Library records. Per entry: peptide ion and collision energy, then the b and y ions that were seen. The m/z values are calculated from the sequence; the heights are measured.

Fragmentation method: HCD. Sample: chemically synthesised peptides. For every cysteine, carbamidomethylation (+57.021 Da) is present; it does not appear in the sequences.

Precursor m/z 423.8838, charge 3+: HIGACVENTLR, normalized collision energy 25
175.119	19 (y1)
251.150	16 (b2)
270.123	13 (b5^2)
288.203	10 (y2)
308.172	3 (b3)
379.209	32 (b4)
389.251	26 (y3)
503.294	93 (y4)
539.240	100 (b5)
632.336	88 (y5)
638.308	47 (b6)
731.405	15 (y6)
767.350	4 (b7)

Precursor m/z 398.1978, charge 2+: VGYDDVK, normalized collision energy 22
147.113	14 (y1)
157.097	14 (b2)
246.181	19 (y2)
320.153	4 (y5^2)
476.235	8 (y4)
550.214	10 (b5)
639.298	35 (y5)
696.320	100 (y6)

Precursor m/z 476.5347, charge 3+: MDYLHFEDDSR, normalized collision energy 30
175.119	6 (y1)
247.075	16 (b2)
262.151	100 (y2)
330.644	1 (b5^2)
377.178	15 (y3)
410.138	3 (b3)
453.191	96 (y7^2)
492.205	18 (y4)
509.733	23 (y8^2)
591.265	21 (y9^2)
621.247	37 (y5)
648.778	74 (y10^2)
768.316	88 (y6)
905.375	47 (y7)
1018.459	6 (y8)

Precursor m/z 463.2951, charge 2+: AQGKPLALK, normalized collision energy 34
147.113	100 (y1)
200.103	42 (b2)
257.124	8 (b3)
260.197	24 (y2)
331.234	21 (y3)
385.219	3 (b4)
427.777	10 (y8^2)
444.318	4 (y4)
541.371	92 (y5)
595.356	8 (b6)
666.393	30 (b7)
669.466	6 (y6)
726.487	76 (y7)
779.477	8 (b8)

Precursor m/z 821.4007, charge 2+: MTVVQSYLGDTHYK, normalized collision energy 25
147.113	6 (y1)
233.095	20 (b2)
310.176	14 (y2)
332.164	53 (b3)
431.232	36 (b4)
447.235	9 (y3)
542.259	1 (y9^2)
548.283	20 (y4)
559.291	13 (b5)
606.288	10 (y10^2)
646.323	6 (b6)
655.822	27 (y11^2)
663.310	13 (y5)
705.357	27 (y12^2)
720.331	55 (y6)
748.348	2 (b13^2)
755.880	13 (y13^2)
809.386	4 (b7)
833.415	45 (y7)
922.470	4 (b8)
996.479	38 (y8)
1083.510	100 (y9)
1094.519	3 (b10)
1195.566	12 (b11)
1211.569	86 (y10)
1310.638	49 (y11)
1332.625	6 (b12)
1409.706	9 (y12)
1495.689	3 (b13)
1510.754	2 (y13)

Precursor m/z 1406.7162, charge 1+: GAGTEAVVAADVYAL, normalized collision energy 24
416.178	1 (b5)
487.215	3 (b6)
586.283	19 (b7)
685.352	41 (b8)
722.372	6 (y7)
756.389	38 (b9)
821.440	15 (y8)
827.426	34 (b10)
920.509	2 (y9)
942.453	55 (b11)
991.546	2 (y10)
1041.521	100 (b12)
1204.584	73 (b13)
1275.622	61 (b14)
1278.658	2 (y13)

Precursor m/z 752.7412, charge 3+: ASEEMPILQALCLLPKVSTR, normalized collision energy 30
159.076	7 (b2)
175.119	3 (y1)
288.119	5 (b3)
363.199	3 (y3)
417.162	20 (b4)
462.267	3 (y4)
548.202	6 (b5)
629.371	4 (y11^2)
687.415	24 (y6)
693.400	10 (y12^2)
749.942	20 (y13^2)
800.499	7 (y7)
806.484	10 (y14^2)
855.011	100 (y15^2)
913.583	5 (y8)
920.531	17 (y16^2)
985.052	6 (y17^2)
1073.614	12 (y9)
1186.698	8 (y10)
1257.735	8 (y11)
1385.793	5 (y12)

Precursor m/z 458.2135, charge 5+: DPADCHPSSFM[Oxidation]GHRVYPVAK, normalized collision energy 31
147.113	100 (y1)
159.113	4 (y3^2)
207.639	5 (y4^2)
213.087	31 (b2)
218.150	72 (y2)
284.124	22 (b3)
317.218	14 (y3)
414.271	57 (y4)
498.922	8 (y13^3)
513.796	51 (y9^2)
531.273	32 (y14^3)
587.313	18 (y10^2)
630.303	19 (y16^3)
668.645	7 (y17^3)
704.364	21 (y12^2)
747.880	30 (y13^2)
796.406	36 (y14^2)

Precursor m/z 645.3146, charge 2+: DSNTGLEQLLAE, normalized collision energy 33
148.060	89 (y1)
203.066	6 (b2)
219.098	100 (y2)
317.109	3 (b3)
332.182	7 (y3)
418.157	11 (b4)
445.266	2 (y4)
475.178	5 (b5)
588.262	10 (b6)
717.305	6 (b7)
845.364	16 (b8)
958.448	18 (b9)
1071.532	2 (b10)

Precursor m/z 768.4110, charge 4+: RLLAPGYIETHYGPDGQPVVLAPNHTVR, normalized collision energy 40
175.119	35 (y1)
256.651	3 (y4^2)
274.187	5 (y2)
313.672	3 (y5^2)
362.198	19 (y6^2)
375.235	9 (y3)
383.277	3 (b3)
386.229	3 (b7^2)
397.717	11 (y7^2)
442.771	6 (b8^2)
454.314	27 (b4)
512.294	16 (y4)
608.388	25 (b6)
626.337	27 (y5)
626.346	27 (b11^2)
707.878	14 (b12^2)
723.390	100 (y6)
736.388	28 (b13^2)
771.451	42 (b7)
784.915	4 (b14^2)
794.427	47 (y7)
842.428	28 (b15^2)
870.939	23 (b16^2)
884.535	16 (b8)
907.511	55 (y8)
934.968	63 (b17^2)
983.495	6 (b18^2)
1006.579	38 (y9)
1013.578	22 (b9)
1105.648	7 (y10)
1114.625	22 (b10)
1202.700	14 (y11)
1251.684	19 (b11)
1387.781	4 (y13)
1414.748	7 (b12)